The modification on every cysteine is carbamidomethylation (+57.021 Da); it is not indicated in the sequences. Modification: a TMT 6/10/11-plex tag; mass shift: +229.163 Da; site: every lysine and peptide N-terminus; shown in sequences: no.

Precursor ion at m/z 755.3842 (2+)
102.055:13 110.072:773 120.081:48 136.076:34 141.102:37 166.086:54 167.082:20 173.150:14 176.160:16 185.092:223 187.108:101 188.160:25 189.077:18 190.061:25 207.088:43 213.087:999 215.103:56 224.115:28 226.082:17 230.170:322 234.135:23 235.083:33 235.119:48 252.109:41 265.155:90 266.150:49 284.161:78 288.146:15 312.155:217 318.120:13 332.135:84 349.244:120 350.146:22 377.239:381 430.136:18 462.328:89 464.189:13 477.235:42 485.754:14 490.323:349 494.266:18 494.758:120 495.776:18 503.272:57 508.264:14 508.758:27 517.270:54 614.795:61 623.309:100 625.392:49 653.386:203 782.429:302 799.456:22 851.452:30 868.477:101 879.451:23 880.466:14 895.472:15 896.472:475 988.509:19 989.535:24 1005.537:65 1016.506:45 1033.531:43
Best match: FIYENHPDVF
ID confidence: 0.99
Not ruled out: none found
PTMs: only the fixed ones
Chemical formula: C70[13C]4H101N14[15N]O19
Calculated monoisotopic mass: 1508.7503 Da
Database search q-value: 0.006
From protein: Myozenin-1 (Myoz1, Q9JK37)
Precursor neutral mass: 1508.754 Da
Residues the ladder does not order: P7-D8
Labelled peaks: {"102.06": "Imm-E", "110.07": "Imm-H", "120.08": "Imm-F", "136.08": "Imm-Y", "166.09": "y1", "185.09": "internal PD-CO", "187.11": "internal DV-CO", "213.09": "internal PD", "215.10": "internal DV", "224.12": "internal NH-CO", "230.17": "tag ion", "235.12": "internal HP", "252.11": "internal NH", "265.16": "y2", "312.16": "internal PDV", "349.24": "a1", "350.15": "internal HPD", "377.24": "b1", "462.33": "a2", "464.19": "internal NHPD", "477.24": "y4", "490.32": "b2", "508.26": "b6-H2O^2", "508.76": "b6-NH3^2", "517.27": "b6^2", "614.80": "b8-NH3^2", "623.31": "b8^2", "625.39": "a3", "653.39": "b3", "782.43": "b4", "868.48": "a5", "879.45": "b5-NH3", "896.47": "b5", "1005.54": "a6", "1016.51": "b6-NH3", "1033.53": "b6"}

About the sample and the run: Source organism: Mus musculus. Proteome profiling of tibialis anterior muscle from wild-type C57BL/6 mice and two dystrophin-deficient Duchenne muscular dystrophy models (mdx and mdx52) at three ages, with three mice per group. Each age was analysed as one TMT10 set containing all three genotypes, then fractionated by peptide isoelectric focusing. Recorded for this sample: strain: C57BL/6 background; material: tibialis anterior muscle; health: mixed: healthy and Duchenne muscular dystrophy models; time: 80 weeks of age; multiplexed genotypes: wild type, mdx, mdx52 (3 mice each); fraction: IEF fraction 35. Peptides were produced with trypsin as the protease. The mass spectrometer used was Q Exactive, with HCD as the fragmentation method.